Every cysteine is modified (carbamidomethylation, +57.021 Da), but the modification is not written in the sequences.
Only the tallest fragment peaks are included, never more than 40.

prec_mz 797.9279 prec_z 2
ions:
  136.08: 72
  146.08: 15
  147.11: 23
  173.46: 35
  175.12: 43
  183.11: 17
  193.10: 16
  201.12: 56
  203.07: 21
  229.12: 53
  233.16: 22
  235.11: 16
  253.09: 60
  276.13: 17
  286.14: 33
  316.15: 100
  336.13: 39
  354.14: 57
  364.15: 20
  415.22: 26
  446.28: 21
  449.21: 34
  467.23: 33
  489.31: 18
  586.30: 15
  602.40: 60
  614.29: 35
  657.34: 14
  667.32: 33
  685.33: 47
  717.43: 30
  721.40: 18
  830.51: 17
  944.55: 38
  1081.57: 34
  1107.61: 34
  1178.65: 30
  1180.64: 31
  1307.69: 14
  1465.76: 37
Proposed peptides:
1) SDLVVSSSVFQWIK (confident)
Formula: C74H115N17O22 | Calculated monoisotopic mass: 1593.8403 Da | Error: +0.6 ppm | Intensity explained: 21% | Cleavages seen: 7 of 13 | Protein match: Biotin biosynthesis protein BioC (bioC, D5RDM3) | Observed mass: 1593.841 Da
What each peak is: 316.15 b3, 1081.57 y9, 1180.64 y10, 415.22 b4, 147.11 y1, 203.07 b2, 446.28 y3, 721.40 y5
Likely also present: IDGYTDFIGTEAYNLDLSVKR, 3+, precursor 797.40. Ions: 175.12 y1, 229.12 b2, 286.14 b3, 489.31 y4, 602.40 y5, 717.43 y6, 830.51 y7, 944.55 y8, 1107.61 y9, 1178.65 y10, 1307.69 y11, 1465.76 y13

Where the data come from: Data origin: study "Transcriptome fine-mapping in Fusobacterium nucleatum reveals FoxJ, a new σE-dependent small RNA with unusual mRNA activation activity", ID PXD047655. Taxonomy: Fusobacterium nucleatum subsp. nucleatum ATCC 23726. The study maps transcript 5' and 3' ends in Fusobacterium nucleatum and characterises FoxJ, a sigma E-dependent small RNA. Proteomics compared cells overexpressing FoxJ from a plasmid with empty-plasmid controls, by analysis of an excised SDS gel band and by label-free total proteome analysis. The sample: strain: ATCC 23726; material: cells; genome: NZ_CP028109.1. The digestion used trypsin. Data were collected with HCD fragmentation on Orbitrap Fusion.